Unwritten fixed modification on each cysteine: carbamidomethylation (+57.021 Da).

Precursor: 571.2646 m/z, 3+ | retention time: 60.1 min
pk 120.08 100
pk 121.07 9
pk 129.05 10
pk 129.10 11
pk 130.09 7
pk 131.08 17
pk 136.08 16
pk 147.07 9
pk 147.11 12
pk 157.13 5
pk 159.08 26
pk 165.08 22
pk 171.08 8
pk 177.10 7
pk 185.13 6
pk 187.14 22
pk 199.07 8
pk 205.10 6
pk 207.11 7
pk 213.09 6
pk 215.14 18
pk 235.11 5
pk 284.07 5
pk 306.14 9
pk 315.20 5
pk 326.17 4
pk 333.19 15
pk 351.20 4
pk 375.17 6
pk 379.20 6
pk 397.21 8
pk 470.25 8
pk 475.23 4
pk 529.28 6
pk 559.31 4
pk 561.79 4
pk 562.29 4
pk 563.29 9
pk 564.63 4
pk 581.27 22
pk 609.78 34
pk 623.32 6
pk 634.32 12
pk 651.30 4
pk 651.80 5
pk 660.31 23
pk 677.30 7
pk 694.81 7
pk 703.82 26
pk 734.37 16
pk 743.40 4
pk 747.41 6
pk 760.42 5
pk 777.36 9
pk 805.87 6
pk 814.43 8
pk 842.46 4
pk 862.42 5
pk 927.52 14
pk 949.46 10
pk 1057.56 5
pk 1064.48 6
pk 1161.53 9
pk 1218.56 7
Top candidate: TGFSTGPDSQYTHWK (prob. 99%)
Calculated monoisotopic mass: 1710.7638 Da
Ion assignments: imm. F (120.08); y_1-H2O (129.10); y_1-NH3 (130.09); a_2 (131.08); imm. Y (136.08); y_1 (147.11); b_2 (159.08); internal GF-CO (177.10); internal GF (205.10); internal FS-CO (207.11); internal PD (213.09); internal FS (235.11); b_3 (306.14); y_2 (333.19); b_4-H2O (375.17); y_3 (470.25); y_7^2+ (475.23); y_9^2+ (581.27); y_10^2+ (609.78); y_11-H2O^2+ (651.30); y_11-NH3^2+ (651.80); y_11^2+ (660.31); y_12-H2O^2+ (694.81); y_12^2+ (703.82); y_5 (734.37); y_13^2+ (777.36); y_14^2+ (805.87); y_6 (862.42); y_7 (949.46); y_8 (1064.48); y_9 (1161.53); y_10 (1218.56)
Probably mixed in: TLLAEEVAPAK/2 at m/z 571.33, with b_2 (215.14); y_3 (315.20); y_7 (743.40); y_8 (814.43); y_9 (927.52)

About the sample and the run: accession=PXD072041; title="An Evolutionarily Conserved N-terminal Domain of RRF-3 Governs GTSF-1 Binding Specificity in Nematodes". The study's record names Caenorhabditis briggsae and Pristionchus pacificus. The study tests whether the nematode GTSF-1 binds the RNA-dependent RNA polymerase RRF-3, rather than PIWI, across nematode species, and maps the binding domain. Immunoprecipitation with mass spectrometry of GTSF-1 from gravid adult lysates of C. briggsae and P. pacificus was compared with rabbit IgG control pull-downs or gtsf-1 deletion animals, with 4 biological replicates. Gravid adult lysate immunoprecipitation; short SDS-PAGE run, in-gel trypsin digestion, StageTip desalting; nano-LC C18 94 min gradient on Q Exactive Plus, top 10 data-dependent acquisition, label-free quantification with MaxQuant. Sample details: material: whole animals (gravid adults); genotype: wild type; treatment: IgG control (rabbit IgG); time: adult; extract: immunoprecipitation. Peptides were generated by digestion with trypsin. These are HCD spectra acquired on Q Exactive Plus.